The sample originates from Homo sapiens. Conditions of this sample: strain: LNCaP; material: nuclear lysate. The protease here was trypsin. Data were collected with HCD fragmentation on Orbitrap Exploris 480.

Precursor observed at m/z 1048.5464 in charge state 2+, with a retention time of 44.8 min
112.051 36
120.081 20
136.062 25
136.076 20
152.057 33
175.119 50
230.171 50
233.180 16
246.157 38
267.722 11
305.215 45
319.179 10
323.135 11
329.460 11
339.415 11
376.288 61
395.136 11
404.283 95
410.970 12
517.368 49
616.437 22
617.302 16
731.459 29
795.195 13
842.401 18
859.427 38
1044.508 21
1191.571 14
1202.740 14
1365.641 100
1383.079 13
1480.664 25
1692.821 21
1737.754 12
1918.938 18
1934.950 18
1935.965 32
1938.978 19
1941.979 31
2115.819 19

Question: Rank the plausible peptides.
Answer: [TMTpro]-VLVDSSFGQPTTQGEAR, 99%

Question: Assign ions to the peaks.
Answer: 1365.641 = y13, 404.283 = b1, 376.288 = a1, 175.119 = y1, 517.368 = b2, 305.215 = whole tag, 859.427 = y8, 246.157 = y2, 731.459 = b4, 1480.664 = y14, 616.437 = b3, 1692.821 = y16, 1044.508 = y10, 120.081 = imm(F), 842.401 = y8-NH3, 1191.571 = y11

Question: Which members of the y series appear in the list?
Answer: y1, y2, y8, y10, y11, y13, y14 and y16.

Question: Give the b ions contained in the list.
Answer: b1, b2, b3 and b4.